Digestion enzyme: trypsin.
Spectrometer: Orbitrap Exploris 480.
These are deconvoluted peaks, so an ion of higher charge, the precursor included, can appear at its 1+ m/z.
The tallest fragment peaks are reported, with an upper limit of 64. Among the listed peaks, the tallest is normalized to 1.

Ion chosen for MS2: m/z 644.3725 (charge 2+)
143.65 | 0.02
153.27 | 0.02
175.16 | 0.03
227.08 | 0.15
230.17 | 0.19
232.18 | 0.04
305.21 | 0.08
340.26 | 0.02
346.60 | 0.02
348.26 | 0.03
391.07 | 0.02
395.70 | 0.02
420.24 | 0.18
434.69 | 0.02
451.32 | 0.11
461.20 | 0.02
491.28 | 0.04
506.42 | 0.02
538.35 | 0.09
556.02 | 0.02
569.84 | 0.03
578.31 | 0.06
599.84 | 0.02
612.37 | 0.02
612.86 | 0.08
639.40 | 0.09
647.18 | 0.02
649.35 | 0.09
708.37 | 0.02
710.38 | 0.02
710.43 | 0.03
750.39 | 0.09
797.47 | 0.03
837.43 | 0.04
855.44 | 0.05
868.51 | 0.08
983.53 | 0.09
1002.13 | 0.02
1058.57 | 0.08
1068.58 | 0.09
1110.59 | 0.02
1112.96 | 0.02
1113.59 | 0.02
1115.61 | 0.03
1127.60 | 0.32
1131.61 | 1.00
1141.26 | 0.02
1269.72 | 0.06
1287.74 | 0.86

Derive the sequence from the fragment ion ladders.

The precursor at m/z 644.3725 with charge 2+ has a neutral mass of 1286.730 Da.

y series from the C-terminal end, starting value H2O + H+ (19.018):
y1 451.32: +432.30 = K(+304.21)
y2 538.35: +87.03 = S
y3 639.40: +101.05 = T
y4 710.43: +71.03 = A
y5 797.47: +87.04 = S
y6 868.51: +71.04 = A
From the final y ion to the whole peptide (MH+): 419.23 = D with the terminal +304.21

Here is the b series, read from the N-terminus and starting from a proton (1.007):
b1 420.24: +419.23 = D with the terminal +304.21
b2 491.28: +71.04 = A
b3 578.31: +87.03 = S
b4 649.35: +71.04 = A
b5 750.39: +101.04 = T
b6 837.43: +87.04 = S
Delta mass, final b ion to full peptide (MH+ minus water): 432.30 = K(+304.21)

Record: peptide [TMTpro]-DASATSK[TMTpro], matched; mass 1286.733 Da, calculated.

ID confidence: 99%
Peak identities:
  451.32 y1
  538.35 y2
  639.40 y3
  710.43 y4
  797.47 y5
  868.51 y6
  420.24 b1
  491.28 b2
  578.31 b3
  649.35 b4
  750.39 b5
  837.43 b6
  1287.74 parent
  305.21 cleaved tag